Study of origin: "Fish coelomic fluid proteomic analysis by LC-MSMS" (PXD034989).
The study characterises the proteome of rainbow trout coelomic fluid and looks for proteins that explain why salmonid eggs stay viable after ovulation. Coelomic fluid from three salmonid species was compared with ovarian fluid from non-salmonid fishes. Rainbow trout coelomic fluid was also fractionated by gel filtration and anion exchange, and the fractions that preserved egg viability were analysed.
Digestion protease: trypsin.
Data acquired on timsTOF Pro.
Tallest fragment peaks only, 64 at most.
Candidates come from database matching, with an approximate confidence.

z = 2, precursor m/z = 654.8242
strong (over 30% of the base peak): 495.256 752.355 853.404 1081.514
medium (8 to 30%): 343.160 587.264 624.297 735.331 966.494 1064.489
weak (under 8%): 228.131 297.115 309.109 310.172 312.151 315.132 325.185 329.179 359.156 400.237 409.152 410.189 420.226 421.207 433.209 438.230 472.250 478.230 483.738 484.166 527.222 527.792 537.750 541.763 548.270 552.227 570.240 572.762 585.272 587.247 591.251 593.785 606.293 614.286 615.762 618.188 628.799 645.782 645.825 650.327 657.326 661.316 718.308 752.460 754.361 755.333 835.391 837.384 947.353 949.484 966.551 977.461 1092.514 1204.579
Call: NIDITQEGQYK
How sure: 99%
Modifications: none | Formula: C56H89N15O21 | Monoisotopic mass: 1307.6357 Da | Intensity explained: 67% | Cleavages seen: 8 of 10 | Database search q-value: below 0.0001 | Precursor neutral mass: 1307.634 Da
Fragment assignments: 228.131 -> b2, 310.172 -> y2, 315.132 -> internal-QEG, 343.160 -> b3, 359.156 -> internal-TQE, 420.226 -> y3-H2O, 421.207 -> y3-NH3, 438.230 -> y3, 478.230 -> y4-NH3, 495.256 -> y4, 606.293 -> y5-H2O, 624.297 -> y5, 645.825 -> parent-H2O++, 735.331 -> y6-NH3, 752.355 -> y6, 835.391 -> y7-H2O, 853.404 -> y7, 966.494 -> y8, 1064.489 -> y9-NH3, 1081.514 -> y9